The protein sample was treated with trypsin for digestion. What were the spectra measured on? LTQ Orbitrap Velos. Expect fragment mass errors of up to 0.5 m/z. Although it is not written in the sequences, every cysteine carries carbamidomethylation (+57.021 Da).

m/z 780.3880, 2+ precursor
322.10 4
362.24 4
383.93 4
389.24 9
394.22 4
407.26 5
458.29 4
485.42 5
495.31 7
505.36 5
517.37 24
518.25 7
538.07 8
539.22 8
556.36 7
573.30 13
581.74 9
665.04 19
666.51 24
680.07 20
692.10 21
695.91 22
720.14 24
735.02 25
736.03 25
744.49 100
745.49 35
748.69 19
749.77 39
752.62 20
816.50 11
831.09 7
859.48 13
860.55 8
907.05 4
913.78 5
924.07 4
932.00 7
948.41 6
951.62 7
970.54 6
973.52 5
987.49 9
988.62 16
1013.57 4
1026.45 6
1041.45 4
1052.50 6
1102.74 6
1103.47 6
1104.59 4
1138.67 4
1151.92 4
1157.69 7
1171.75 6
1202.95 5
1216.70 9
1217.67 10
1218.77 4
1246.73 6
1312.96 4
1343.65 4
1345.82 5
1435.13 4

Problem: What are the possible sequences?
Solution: TLENDQDGGLQLTR (99%)

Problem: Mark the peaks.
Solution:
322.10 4 ?
362.24 4 ?
383.93 4 ?
389.24 9 y3
394.22 4 ?
407.26 5 ?
458.29 4 b4
485.42 5 ?
495.31 7 ?
505.36 5 ?
517.37 24 y4
518.25 7 y4+i
538.07 8 ?
539.22 8 ?
556.36 7 b5-NH3
573.30 13 b5
581.74 9 ?
665.04 19 ?
666.51 24 ?
680.07 20 ?
692.10 21 ?
695.91 22 ?
720.14 24 ?
735.02 25 ?
736.03 25 ?
744.49 100 y7
745.49 35 y7+i
748.69 19 ?
749.77 39 ?
752.62 20 ?
816.50 11 b7
831.09 7 ?
859.48 13 y8
860.55 8 y8+i
907.05 4 ?
913.78 5 ?
924.07 4 ?
932.00 7 ?
948.41 6 ?
951.62 7 ?
970.54 6 y9-NH3
973.52 5 ?
987.49 9 y9
988.62 16 ?
1013.57 4 ?
1026.45 6 b10-NH3
1041.45 4 ?
1052.50 6 ?
1102.74 6 y10
1103.47 6 ?
1104.59 4 ?
1138.67 4 ?
1151.92 4 ?
1157.69 7 ?
1171.75 6 ?
1202.95 5 ?
1216.70 9 y11
1217.67 10 ?
1218.77 4 ?
1246.73 6 ?
1312.96 4 ?
1343.65 4 ?
1345.82 5 y12
1435.13 4 ?

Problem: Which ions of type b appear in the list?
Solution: b4, b5 and b7.